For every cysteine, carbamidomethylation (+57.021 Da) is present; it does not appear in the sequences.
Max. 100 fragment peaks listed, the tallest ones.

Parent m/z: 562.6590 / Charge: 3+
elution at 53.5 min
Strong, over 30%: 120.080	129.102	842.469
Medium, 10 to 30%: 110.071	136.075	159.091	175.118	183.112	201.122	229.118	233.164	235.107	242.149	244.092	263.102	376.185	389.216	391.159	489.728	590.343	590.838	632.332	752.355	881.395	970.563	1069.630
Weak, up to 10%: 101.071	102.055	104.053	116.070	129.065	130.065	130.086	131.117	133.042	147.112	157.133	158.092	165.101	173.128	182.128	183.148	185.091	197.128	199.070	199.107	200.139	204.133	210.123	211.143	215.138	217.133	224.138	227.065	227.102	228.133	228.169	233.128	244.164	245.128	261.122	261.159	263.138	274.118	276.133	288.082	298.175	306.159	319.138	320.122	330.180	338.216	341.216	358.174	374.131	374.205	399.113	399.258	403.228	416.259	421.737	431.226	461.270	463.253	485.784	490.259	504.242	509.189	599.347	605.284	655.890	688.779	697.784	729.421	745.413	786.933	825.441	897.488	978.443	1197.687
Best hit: LDFIQVKPISEQLR (99%)
Mods: none
Elemental formula: C77H128N20O22
Calculated mass: 1684.9512 Da
Error: +2.3 ppm
Share of listed intensity explained: 57%
Bond coverage: 11 of 13
Measured neutral mass: 1684.955 Da
Termini: one end was not made by the enzyme
Order not shown by the fragments: S10-E11, Q12-L13
Fragment assignments: 101.071 Q immonium, 102.055 E immonium, 120.080 F immonium, 158.092 y1-NH3+, 175.118 y1+, 183.148 int. PI-CO, 200.139 int. QV-CO, 201.122 a2+, 211.143 int. PI, 228.133 int. QV, 228.169 int. VK, 229.118 b2+, 233.164 int. FI-CO, 235.107 int. DF-CO, 242.149 int. IQ, 261.159 int. FI, 263.102 int. DF, 298.175 int. PIS, 341.216 int. IQV, 358.174 b3-H2O+, 376.185 b3+, 389.216 int. FIQ, 416.259 y3+, 421.737 y7++, 485.784 y8++, 504.242 int. DFIQ, 590.343 y10-H2O++, 590.838 y10-NH3++, 599.347 y10++, 632.332 y5+, 655.890 y11++, 729.421 y12++, 745.413 y6+, 786.933 y13++, 825.441 y7-NH3+, 842.469 y7+, 970.563 y8+, 1069.630 y9+, 1197.687 y10+

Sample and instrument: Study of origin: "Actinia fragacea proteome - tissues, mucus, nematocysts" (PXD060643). This one is from Actinia fragacea. Sample conditions: extract: SDT buffer protein extract, trypsin digest. Digestion of the proteins employed trypsin. Spectrometer: Q Exactive HF.